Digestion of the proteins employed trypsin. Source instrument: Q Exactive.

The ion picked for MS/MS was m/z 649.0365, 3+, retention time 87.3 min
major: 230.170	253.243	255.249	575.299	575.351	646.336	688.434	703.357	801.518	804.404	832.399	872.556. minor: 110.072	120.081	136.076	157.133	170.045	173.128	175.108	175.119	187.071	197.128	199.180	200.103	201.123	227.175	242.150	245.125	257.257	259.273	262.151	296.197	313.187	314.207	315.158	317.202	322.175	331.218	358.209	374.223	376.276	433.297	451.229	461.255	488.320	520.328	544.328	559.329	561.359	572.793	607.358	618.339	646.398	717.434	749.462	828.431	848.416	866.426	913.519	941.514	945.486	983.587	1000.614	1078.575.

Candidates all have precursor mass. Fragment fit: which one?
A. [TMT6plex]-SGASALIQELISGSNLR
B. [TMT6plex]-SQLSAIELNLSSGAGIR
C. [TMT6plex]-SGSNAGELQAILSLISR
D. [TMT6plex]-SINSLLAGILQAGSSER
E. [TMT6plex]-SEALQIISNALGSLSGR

(C)
How many b and y ions match? 3 for A, 2 for B, 16 for C, 3 for D and 2 for E.

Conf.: high, 99%
Peaks accounted for:
* 832.399 = b7
* 575.299 = b4
* 703.357 = b6
* 804.404 = a7
* 646.336 = b5
* 872.556 = y8
* 688.434 = y6
* 575.351 = y5
* 801.518 = y7
* 230.170 = intact tag
* 1000.614 = y9
* 175.119 = y1
* 618.339 = a5
* 945.486 = b8
* 296.197 = ILS-H2O internal
* 242.150 = LQ internal
* 201.123 = LS internal
* 983.587 = y9-NH3
* 488.320 = y4
* 245.125 = y2-NH3
* 187.071 = GE internal
* 461.255 = b3
* 314.207 = ILS internal
* 262.151 = y2
* 199.180 = IL-CO internal
* 313.187 = LQA internal
* 200.103 = QA internal
* 358.209 = y3-NH3
* 317.202 = b1
* 173.128 = LS-CO internal
* 374.223 = b2
* 227.175 = IL internal